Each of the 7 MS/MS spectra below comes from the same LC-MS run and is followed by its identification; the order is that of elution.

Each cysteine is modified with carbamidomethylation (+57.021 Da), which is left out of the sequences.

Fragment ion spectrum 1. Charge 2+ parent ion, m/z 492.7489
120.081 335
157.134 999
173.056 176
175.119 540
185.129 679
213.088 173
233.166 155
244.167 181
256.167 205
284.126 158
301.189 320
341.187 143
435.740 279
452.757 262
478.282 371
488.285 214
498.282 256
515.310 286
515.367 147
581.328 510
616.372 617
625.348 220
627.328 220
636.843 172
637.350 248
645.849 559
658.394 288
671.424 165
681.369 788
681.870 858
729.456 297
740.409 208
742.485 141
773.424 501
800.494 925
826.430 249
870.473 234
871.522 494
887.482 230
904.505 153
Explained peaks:
175.119,y1 +R
478.282,y4 +GVF
625.348,y5 +F
826.430,y7 +SN
120.081,F immonium
Candidate sequences:
#1 GTSNFGVFR [0.90]

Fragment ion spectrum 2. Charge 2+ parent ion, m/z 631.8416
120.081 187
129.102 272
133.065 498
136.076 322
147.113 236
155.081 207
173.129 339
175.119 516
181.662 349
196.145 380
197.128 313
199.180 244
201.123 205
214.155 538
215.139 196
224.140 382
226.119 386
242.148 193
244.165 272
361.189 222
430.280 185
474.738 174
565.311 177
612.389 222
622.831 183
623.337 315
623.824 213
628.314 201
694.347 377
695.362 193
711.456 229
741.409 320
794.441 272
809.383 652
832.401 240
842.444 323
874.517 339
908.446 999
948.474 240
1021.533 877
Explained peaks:
175.119,y1 +R
565.311,y4 +NLY
694.347,y5 +E
809.383,y6 +D
908.446,y7 +V
1021.533,y8 +I
242.148,b2 +QL
224.140,b2-H2O
214.155,a2
622.831,precursor-H2O++
623.337,precursor-NH3++
136.076,Y immonium
Candidate sequences:
#1 QLIVDENLYR [0.99]

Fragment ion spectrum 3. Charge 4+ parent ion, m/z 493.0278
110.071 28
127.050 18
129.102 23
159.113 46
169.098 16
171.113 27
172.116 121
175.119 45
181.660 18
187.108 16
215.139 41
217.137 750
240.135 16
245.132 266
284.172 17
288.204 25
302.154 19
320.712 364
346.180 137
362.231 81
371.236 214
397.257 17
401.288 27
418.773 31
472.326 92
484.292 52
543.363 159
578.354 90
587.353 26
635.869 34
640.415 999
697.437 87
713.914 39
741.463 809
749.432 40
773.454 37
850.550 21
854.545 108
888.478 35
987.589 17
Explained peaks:
284.172,y2 +HK
397.257,y3 +L
850.550,y7
578.354,y10++ +PAH
635.869,y11++ +D
713.914,y13++ +GV
749.432,y14++ +A
129.102,y1-H2O
110.071,H immonium
Candidate sequences:
#1 GDISVAGVDPAHLQLVLHK [0.90]
Likely interfering peptide: MITPAALLR, 2+, precursor 493.30. Ions: y1 175.119, b2 245.132, y2 288.204, b3 346.180, y3 401.288, y4 472.326, y5 543.363, y6 640.415, y7 741.463, y8 854.545

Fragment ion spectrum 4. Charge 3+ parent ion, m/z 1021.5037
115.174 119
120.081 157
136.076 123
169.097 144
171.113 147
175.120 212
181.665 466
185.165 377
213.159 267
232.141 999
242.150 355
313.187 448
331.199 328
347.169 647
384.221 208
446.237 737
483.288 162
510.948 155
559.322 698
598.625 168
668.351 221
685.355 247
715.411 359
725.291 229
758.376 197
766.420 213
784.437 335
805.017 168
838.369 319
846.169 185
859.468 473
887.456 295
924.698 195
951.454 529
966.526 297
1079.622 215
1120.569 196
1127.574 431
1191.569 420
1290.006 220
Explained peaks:
175.120,y1 +R
232.141,y2 +G
347.169,y3 +D
446.237,y4 +V
559.322,y5 +I
715.411,y7 +GV
859.468,y9 +GS
1191.569,y12 +GM[Oxidation]Q
171.113,b2 +VA
242.150,b3 +A
313.187,b4 +A
483.288,b6 +VA
685.355,b8 +DS
784.437,y8-H2O
766.420,b9-H2O
966.526,b11-H2O
1079.622,b12-H2O
185.165,internal-VI-CO
213.159,internal-VI
Candidate sequences:
#1 VAAAVADSVVTIESVSDQEGM[Oxidation]QGSGVIVDGR [0.90]

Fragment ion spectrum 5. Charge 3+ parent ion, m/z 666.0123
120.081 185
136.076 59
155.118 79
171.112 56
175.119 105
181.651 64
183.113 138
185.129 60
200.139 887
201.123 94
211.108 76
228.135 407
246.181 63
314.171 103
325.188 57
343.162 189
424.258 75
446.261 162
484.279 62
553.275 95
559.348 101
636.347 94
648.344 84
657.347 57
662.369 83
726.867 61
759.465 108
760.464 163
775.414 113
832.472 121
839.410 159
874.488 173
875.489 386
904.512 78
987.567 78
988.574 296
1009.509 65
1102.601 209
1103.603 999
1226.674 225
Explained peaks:
175.119,y1 +R
839.410,y7
1009.509,y9 +GL
171.112,b2 +VA
484.279,b5 +AEI
775.414,y7-CH4SO
120.081,F immonium
Candidate sequences:
#1 VAAEIIFDQGLGDM[Oxidation]FVVR [0.90]
Likely interfering peptide: NLDLDSIIAEVK, 2+, precursor 665.37. Ions: b2 228.135, y2 246.181, b3 343.162, y4 446.261, y5 559.348, y7 759.465, y8 874.488, y10 1102.601

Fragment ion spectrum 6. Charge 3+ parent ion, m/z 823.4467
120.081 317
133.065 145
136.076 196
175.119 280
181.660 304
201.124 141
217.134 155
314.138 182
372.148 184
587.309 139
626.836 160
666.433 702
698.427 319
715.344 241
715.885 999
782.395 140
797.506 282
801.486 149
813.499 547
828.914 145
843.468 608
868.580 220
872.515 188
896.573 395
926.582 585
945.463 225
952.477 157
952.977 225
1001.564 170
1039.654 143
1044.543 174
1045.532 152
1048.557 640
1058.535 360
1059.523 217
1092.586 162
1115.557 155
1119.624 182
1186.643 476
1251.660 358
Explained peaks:
175.119,y1 +R
666.433,y6
813.499,y7 +F
926.582,y8 +L
1039.654,y9 +I
945.463,b8
1058.535,b9 +I
1115.557,b10 +G
715.344,b13++ +GQE
120.081,F immonium
Candidate sequences:
#1 VIRDEM[Oxidation]NAIGGQEILFPALLPR [0.90]

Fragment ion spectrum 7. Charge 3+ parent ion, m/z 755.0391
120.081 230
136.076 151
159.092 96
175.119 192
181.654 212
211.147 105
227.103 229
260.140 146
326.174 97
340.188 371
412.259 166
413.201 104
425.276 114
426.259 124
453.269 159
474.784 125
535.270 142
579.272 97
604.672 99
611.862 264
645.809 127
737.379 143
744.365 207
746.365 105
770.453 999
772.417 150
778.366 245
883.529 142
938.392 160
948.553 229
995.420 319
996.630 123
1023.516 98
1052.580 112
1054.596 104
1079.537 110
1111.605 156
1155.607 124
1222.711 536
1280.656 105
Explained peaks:
175.119,y1 +R
535.270,y5
778.366,y7 +GW
938.392,y8 +C
995.420,y9 +G
412.259,b4
1155.607,b11
159.092,W immonium
Candidate sequences:
#1 LGLQPGM[Oxidation]TLLDIGCGWGATMR [0.90]

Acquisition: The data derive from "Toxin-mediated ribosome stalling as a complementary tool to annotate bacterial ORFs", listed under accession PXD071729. organism=Mycobacterium tuberculosis H37Rv. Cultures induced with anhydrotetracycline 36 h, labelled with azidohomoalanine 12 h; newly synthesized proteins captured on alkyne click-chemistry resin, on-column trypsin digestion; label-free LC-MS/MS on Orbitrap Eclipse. For digestion, trypsin was used. The data come from Orbitrap Eclipse.